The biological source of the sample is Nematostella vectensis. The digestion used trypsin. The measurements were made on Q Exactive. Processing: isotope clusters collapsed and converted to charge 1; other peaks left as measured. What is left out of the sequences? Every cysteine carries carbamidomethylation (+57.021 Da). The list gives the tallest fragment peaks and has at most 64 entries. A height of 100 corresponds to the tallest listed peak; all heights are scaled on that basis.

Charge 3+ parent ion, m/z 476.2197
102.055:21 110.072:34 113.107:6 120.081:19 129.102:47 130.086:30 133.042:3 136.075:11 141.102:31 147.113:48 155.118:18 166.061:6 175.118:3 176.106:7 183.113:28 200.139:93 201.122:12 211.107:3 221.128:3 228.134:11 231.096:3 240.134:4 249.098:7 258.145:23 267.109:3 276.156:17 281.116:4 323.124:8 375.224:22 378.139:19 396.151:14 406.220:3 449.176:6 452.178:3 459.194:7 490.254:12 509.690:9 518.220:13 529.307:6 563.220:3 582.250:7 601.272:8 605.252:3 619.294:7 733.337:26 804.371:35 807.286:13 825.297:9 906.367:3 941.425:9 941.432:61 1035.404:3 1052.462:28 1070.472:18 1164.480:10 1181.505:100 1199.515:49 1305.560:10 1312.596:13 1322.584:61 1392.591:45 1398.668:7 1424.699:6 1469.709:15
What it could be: {"NIEEHANEDVEK": "99%"}
Cleavages seen: 11 of 11; Taxon: Nematostella vectensis; Observed mass: 1425.637 Da
Assigned peaks: 102.055 is E immonium | 110.072 is H immonium | 129.102 is y1-H2O | 130.086 is y1-NH3 | 147.113 is y1 | 200.139 is a2 | 211.107 is b2-NH3 | 228.134 is b2 | 249.098 is internal EH-H2O | 258.145 is y2-H2O | 267.109 is internal EH | 276.156 is y2 | 375.224 is y3 | 378.139 is internal EEH-H2O | 396.151 is internal EEH | 490.254 is y4 | 619.294 is y5 | 733.337 is y6 | 804.371 is y7 | 941.432 is y8 | 1035.404 is b9-NH3 | 1052.462 is y9-H2O | 1070.472 is y9 | 1181.505 is y10-H2O | 1199.515 is y10 | 1312.596 is y11